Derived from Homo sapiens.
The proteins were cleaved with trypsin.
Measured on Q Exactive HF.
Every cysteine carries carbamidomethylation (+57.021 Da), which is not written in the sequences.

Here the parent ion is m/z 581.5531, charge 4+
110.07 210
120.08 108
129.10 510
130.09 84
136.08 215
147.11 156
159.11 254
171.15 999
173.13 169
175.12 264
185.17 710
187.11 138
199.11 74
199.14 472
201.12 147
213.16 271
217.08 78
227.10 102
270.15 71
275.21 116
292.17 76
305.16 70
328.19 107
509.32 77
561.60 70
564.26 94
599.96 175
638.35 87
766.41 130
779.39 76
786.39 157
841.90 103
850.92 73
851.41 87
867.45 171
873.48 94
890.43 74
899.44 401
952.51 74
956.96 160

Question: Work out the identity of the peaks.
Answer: 147.11 [y1 +K] | 275.21 [y2 +K] | 509.32 [y4 +AY] | 638.35 [y5 +E] | 766.41 [y6 +Q] | 952.51 [y8 +SV] | 786.39 [y13++] | 850.92 [y14++ +E] | 899.44 [y15++ +P] | 599.96 [y15+++] | 956.96 [y16++ +D] | 199.14 [b2 +VV] | 779.39 [b14++] | 129.10 [y1-H2O] | 130.09 [y1-NH3] | 841.90 [y14-H2O++] | 867.45 [y15-CH4SO++] | 890.43 [y15-H2O++] | 171.15 [a2] | 159.11 [internal-SV-CO] | 185.17 [internal-VI-CO] | 187.11 [internal-SV] | 199.11 [internal-PE-CO] | 213.16 [internal-VI] | 227.10 [internal-PE] | 292.17 [internal-YK] | 328.19 [internal-IVD] | 136.08 [immonium Y] | 851.41 [y14++ M+1]

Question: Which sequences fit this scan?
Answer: VVIVDPETNKEM(ox)SVQEAYKK
Conf.: confident

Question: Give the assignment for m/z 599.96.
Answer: The peak at m/z 599.96 is y15+++: the last 15 residues (PETNKEMSVQEAYKK), charge 3+.

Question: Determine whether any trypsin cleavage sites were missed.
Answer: 2 in total, after K10 and K19.

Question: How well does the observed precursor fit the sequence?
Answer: Calculated m/z 581.5517 implies an error of +2.4 ppm.

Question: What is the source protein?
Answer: Desmoplakin (DSP, P15924), residues 2466 to 2485.